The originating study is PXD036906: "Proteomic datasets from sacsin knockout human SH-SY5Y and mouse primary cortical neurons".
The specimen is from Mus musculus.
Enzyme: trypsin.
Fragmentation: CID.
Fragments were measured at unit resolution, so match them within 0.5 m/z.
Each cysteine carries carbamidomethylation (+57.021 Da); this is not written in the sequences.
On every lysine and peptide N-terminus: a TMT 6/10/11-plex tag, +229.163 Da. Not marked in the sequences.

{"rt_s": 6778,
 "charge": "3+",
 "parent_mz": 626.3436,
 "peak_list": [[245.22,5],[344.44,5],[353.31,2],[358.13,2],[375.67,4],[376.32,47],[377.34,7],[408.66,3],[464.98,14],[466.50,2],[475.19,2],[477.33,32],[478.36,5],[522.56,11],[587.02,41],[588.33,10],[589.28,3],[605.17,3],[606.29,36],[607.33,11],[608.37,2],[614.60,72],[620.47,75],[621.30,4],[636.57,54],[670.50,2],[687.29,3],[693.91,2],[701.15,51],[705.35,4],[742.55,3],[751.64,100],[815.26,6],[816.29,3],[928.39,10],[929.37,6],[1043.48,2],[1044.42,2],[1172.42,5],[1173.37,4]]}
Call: DLDELLDEVETK
Match confidence: 0.99
Other candidates: nothing close
Modifications: only the fixed ones
Error: +0.4 ppm
Matched intensity: 82%
Bond coverage: 7 of 11
Protein: Cilia- and flagella-associated protein 418 (Cfap418, Q3UJP5)
Residues: 4-15
Taxon: Mus musculus
Precursor neutral mass: 1876.009 Da
Stretches of unproven order: D1-L5
Identified fragments:
* 751.64 = b11²⁺
* 620.47 = precursor-H2O³⁺
* 636.57 = b9²⁺
* 701.15 = b10²⁺
* 376.32 = y1
* 587.02 = b8²⁺
* 606.29 = y3
* 477.33 = y2
* 464.98 = b6²⁺
* 522.56 = b7²⁺
* 607.33 = y3 13C
* 928.39 = b6
* 588.33 = y8²⁺ or y3-H2O
* 377.34 = y1 13C
* 929.37 = b6 13C
* 815.26 = b5
* 478.36 = y2 13C
* 1172.42 = b8
* 705.35 = y4
* 1173.37 = b8 13C
* 816.29 = b5 13C
* 687.29 = y4-H2O
* 1043.48 = b7
* 358.13 = y1-H2O